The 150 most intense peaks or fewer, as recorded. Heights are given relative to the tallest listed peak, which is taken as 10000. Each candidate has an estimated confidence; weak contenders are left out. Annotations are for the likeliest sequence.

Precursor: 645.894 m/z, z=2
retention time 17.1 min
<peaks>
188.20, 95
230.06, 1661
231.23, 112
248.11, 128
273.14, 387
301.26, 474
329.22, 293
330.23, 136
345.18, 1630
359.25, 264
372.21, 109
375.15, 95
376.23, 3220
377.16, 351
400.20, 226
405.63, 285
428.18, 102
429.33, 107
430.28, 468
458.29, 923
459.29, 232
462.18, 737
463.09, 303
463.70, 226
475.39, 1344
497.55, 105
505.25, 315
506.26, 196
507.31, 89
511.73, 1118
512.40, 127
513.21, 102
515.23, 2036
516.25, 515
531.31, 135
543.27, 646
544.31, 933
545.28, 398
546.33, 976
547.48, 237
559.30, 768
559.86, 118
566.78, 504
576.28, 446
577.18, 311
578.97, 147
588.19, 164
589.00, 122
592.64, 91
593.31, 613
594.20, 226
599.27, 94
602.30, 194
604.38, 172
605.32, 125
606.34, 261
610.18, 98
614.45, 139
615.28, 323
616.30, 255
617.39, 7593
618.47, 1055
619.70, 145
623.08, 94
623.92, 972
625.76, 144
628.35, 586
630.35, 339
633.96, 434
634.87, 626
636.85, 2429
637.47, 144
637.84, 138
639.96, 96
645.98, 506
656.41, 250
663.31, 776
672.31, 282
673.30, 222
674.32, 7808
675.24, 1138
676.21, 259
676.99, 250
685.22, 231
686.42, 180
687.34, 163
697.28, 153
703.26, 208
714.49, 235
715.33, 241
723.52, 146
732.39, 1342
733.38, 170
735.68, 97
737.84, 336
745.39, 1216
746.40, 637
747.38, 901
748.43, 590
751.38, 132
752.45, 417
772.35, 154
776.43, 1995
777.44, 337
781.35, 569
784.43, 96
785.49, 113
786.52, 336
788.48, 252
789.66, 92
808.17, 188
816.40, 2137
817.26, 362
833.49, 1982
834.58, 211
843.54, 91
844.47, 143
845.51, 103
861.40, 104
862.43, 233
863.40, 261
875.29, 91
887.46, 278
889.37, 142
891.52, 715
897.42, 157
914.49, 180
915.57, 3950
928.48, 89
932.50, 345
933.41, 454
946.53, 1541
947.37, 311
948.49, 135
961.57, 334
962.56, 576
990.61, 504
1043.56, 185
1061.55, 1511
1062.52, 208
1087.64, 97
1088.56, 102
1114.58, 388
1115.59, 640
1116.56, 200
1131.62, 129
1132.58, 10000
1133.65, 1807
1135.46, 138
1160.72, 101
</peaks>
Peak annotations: 376.23 = y1 | 475.39 = y2 | 546.33 = y3 | 617.39 = y4 | 732.39 = y5 | 833.49 = y6 | 946.53 = y7 | 345.18 = b1 | 458.29 = b2 | 559.30 = b3 | 674.32 = b4 | 745.39 = b5 | 816.40 = b6 | 915.57 = b7 | 359.25 = y1-NH3 | 714.49 = y5-H2O | 656.41 = b4-H2O | 430.28 = a2 | 887.46 = a7 | 636.85 = p-H2O^2 | 377.16 = y1+i | 459.29 = b2+i | 547.48 = y3+i | 618.47 = y4+i | 675.24 = b4+i | 733.38 = y5+i | 746.40 = b5+i | 817.26 = b6+i | 834.58 = y6+i | 947.37 = y7+i
Potential peptides: {"[TMT6plex]-DLTDAAVK[TMT6plex]": 0.99}
Molecular formula: C51[13C]8H101N11[15N]2O18 | Bonds covered: 7 of 7 | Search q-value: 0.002 | From protein: ATP-dependent protease ATPase subunit HslU (hslU, P0A6H6) | Location: 102-109 | Species: Escherichia coli | Stretches of unproven order: none

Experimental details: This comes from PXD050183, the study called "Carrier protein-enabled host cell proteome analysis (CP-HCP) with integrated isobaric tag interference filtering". Taxon: Escherichia coli. The sample: strain: DH5-alpha; material: cell lysate digest; medium: LB broth. Proteins were digested with trypsin. Instrument: Orbitrap Fusion, CID. Low-resolution MS/MS; allow 0.5 m/z on fragment masses.